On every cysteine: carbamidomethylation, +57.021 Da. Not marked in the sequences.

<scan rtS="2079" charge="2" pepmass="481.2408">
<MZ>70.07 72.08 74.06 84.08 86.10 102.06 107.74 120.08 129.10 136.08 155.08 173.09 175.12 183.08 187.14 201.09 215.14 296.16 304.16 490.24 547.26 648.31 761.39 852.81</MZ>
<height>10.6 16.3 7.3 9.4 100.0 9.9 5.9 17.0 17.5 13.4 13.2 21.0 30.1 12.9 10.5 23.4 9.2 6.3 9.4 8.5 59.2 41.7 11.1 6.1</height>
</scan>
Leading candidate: EALTGWER (prob. 99%)
Mods: none | Calculated mass: 960.4665 Da | Error: +0.6 ppm | Cleavages seen: 6 of 7 | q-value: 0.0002 | From protein: J domain-containing protein (ASPBRDRAFT_33243, A0A1L9UAE6) | Location: 302-309 | Protein's organism: Aspergillus brasiliensis | Stretches of unproven order: E1-A2
What each peak is: 74.06 is Imm-T, 86.10 is Imm-L/I, 102.06 is a1, 173.09 is a2, 175.12 is y1, 183.08 is b2-H2O, 187.14 is internal LT-CO, 201.09 is b2, 215.14 is internal LT, 296.16 is b3-H2O, 304.16 is y2, 490.24 is y3, 547.26 is y4, 648.31 is y5, 761.39 is y6

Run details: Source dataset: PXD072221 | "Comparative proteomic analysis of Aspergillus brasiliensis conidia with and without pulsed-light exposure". The biological material was derived from Aspergillus brasiliensis CBS 101740. The sample: strain: CBS 101740; material: conidia; treatment: untreated control; dose: 0 J/cm2. Digestion protease: trypsin. The instrument in this experiment was Q Exactive HF.